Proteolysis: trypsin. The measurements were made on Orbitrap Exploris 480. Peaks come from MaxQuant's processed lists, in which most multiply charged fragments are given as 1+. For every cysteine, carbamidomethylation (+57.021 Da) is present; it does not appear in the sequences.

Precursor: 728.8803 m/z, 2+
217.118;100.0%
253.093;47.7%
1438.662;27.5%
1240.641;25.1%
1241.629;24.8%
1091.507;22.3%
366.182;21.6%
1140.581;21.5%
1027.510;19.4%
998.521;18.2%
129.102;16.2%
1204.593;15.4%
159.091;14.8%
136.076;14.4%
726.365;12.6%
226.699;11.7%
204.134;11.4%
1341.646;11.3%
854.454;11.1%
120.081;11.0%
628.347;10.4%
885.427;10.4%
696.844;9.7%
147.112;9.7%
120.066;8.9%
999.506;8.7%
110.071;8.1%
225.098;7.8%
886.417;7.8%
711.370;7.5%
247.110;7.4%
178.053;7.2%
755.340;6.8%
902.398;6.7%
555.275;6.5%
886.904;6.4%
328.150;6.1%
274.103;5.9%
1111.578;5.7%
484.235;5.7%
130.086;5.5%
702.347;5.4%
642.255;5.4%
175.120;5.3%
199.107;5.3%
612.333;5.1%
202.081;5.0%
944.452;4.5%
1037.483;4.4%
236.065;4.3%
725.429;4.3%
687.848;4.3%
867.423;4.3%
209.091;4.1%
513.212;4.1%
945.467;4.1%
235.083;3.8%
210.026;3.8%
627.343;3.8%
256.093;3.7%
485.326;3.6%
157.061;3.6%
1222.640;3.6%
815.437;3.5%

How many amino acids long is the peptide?
Length: 14 residues.

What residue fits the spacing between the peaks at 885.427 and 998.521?
Delta = 113.094; match: leucine or isoleucine (L/I) (residue mass 113.084).

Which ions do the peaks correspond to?
120.066 (y1 +T), 217.118 (y2 +P), 274.103 (b3 +DGT), 612.333 (b6 +LKP), 885.427 (b9 +GDT), 998.521 (b10 +I), 1240.641 (b12 +IE), 199.107 (y2-H2O), 328.150 (y3-H2O), 256.093 (b3-H2O), 867.423 (b9-H2O), 1222.640 (b12-H2O)

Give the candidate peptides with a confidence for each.
DGTLKPGDTIIEPT - confident

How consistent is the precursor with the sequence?
Since the calculated m/z is 728.8801, the error works out to +0.2 ppm.

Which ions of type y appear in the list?
y1 and y2.

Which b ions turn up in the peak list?
b3, b6, b9, b10 and b12.